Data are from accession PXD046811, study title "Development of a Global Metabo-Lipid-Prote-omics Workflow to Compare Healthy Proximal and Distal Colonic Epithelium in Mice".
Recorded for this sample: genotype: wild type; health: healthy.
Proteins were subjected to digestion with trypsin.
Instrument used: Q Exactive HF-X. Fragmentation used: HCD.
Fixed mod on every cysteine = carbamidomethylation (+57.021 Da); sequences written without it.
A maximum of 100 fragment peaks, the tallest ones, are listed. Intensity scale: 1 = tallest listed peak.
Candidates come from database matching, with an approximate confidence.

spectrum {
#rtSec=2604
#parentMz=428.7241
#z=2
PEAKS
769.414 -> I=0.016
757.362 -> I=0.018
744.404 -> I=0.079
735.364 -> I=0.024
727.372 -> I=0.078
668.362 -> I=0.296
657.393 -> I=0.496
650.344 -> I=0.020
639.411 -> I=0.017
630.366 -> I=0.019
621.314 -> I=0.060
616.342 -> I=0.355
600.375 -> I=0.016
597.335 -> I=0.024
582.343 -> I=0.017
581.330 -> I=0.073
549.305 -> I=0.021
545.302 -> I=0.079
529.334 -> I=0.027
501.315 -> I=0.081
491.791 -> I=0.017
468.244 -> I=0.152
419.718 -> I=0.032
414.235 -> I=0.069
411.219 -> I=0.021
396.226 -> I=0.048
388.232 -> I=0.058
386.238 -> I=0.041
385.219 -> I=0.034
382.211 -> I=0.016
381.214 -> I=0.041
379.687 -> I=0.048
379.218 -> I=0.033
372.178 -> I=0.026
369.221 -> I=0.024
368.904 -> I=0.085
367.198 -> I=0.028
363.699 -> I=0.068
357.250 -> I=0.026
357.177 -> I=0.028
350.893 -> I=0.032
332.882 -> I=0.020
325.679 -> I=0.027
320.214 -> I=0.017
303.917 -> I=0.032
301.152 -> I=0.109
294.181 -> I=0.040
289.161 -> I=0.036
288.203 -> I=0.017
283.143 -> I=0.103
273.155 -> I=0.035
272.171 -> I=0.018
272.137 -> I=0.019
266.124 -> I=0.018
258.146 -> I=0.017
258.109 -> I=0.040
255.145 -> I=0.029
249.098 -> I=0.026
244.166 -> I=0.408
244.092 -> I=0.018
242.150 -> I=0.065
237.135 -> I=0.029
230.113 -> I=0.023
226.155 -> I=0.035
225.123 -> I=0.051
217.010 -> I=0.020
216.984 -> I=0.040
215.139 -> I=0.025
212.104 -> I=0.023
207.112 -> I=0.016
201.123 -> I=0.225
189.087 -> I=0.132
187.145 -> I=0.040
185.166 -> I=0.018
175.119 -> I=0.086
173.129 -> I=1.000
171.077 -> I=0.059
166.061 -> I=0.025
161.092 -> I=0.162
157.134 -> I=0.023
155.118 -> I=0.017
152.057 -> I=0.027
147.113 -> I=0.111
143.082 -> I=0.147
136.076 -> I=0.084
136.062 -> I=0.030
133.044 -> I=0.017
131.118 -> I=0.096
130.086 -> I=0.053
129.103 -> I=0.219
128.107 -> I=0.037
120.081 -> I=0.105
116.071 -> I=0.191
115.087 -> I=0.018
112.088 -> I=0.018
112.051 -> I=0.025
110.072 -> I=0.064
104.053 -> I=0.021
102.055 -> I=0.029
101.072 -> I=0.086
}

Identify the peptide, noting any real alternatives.
- STSISSFK - very high

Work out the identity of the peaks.
120.081 is immonium F | 129.103 is y1-H2O+ | 130.086 is y1-NH3+ | 147.113 is y1+ | 161.092 is a2+ | 171.077 is b2-H2O+ | 189.087 is b2+ | 258.109 is b3-H2O+ | 294.181 is y2+ | 325.679 is y6-H2O++ | 381.214 is y3+ | 419.718 is precursor-H2O++ | 468.244 is y4+ | 581.330 is y5+ | 668.362 is y6+ | 769.414 is y7+
Probably co-isolated: TVGATALPK, 2+, precursor 429.26. Ions: 201.123 is b2+ | 244.166 is y2+ | 258.146 is b3+ | 357.250 is y3+ | 529.334 is y5+ | 600.375 is y6+ | 657.393 is y7+